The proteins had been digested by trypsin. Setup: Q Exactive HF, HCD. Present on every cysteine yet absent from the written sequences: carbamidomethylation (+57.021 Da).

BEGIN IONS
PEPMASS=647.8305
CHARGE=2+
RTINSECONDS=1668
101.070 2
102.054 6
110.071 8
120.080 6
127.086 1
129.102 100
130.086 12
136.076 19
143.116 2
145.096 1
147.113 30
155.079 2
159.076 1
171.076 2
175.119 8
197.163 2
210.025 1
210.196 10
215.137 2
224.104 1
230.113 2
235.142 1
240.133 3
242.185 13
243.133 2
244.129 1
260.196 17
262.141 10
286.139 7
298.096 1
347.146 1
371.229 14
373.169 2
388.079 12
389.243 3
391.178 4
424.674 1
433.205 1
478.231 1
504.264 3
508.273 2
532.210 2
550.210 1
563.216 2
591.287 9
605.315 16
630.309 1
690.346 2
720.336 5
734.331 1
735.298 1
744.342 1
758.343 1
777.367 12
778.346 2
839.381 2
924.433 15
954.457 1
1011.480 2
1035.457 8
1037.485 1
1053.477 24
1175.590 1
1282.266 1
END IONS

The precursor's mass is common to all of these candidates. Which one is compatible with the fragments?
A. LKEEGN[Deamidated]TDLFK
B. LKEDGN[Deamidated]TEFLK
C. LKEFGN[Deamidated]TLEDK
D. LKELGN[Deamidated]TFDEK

Best fit: C

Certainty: confident, 99%
Annotated peaks:
  102.05 imm. E
  120.08 imm. F
  129.10 y1-H2O
  130.09 y1-NH3
  147.11 y1
  215.14 int(TL)
  242.19 b2
  243.13 int(LE)
  244.13 y2-H2O
  262.14 y2
  371.23 b3
  373.17 y3-H2O
  391.18 y3
  504.26 y4
  591.29 y10 2+
  605.32 y5
  690.35 b6
  720.34 y6
  777.37 y7
  924.43 y8
  1035.46 y9-H2O
  1053.48 y9